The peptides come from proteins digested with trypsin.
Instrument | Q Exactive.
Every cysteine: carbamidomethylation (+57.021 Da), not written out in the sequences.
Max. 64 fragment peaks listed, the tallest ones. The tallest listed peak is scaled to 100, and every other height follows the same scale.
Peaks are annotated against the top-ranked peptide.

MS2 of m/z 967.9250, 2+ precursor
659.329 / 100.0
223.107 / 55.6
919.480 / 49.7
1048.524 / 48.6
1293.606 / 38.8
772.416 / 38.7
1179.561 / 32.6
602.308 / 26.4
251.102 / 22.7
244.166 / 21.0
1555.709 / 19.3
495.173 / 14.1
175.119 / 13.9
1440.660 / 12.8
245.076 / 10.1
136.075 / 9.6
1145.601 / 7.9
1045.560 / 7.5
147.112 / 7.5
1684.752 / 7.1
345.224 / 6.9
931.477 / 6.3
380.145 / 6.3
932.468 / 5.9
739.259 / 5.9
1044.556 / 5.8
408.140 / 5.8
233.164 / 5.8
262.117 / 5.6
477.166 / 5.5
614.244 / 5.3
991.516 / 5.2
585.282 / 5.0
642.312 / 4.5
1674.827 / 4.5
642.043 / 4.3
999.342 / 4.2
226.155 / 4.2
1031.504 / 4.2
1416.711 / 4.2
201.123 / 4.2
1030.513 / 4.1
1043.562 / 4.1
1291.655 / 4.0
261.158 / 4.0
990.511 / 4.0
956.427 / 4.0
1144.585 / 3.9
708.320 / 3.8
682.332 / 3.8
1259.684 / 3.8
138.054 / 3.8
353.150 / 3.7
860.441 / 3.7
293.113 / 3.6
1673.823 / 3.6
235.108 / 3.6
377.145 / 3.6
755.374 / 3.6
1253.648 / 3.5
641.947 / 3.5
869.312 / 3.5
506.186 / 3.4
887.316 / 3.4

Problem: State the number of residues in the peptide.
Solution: 16 amino acid residues.

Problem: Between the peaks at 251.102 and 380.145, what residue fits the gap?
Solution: The spacing of 129.043 matches glutamate (E), whose residue mass is 129.043.

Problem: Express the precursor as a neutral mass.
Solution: 1933.835 Da, where the mass equals 2 times (m/z − 1.00728).

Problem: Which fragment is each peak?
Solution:
175.119: y1
345.224: y3
602.308: y5
659.329: y6
772.416: y7
919.480: y8
1048.524: y9
1179.561: y10
1293.606: y11
1440.660: y12
1555.709: y13
1684.752: y14
251.102: b2
380.145: b3
495.173: b4
887.316: b7
585.282: y5-NH3
1030.513: y9-H2O
1031.504: y9-NH3
477.166: b4-H2O
739.259: b6-NH3
869.312: b7-H2O
999.342: b8-NH3
223.107: a2
233.164: int(FL-CO)
245.076: int(ED)
261.158: int(FL)
262.117: int(FN)
293.113: int(YE)
377.145: int(DFN)
408.140: int(YED)
506.186: int(EDFN)
136.075: imm. Y

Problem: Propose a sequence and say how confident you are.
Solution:
- SYEDFNMEFLGPCGLR [confident]

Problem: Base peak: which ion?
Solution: The signal at m/z 659.329 corresponds to y6, namely the last 6 residues (GPCGLR), charge 1+.

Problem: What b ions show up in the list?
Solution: b2, b3, b4 and b7.

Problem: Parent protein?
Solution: 3 beta-hydroxysteroid dehydrogenase type 7 (HSD3B7, A0A8C0YWP4), residues 267 to 282.

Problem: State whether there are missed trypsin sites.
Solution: No site was missed.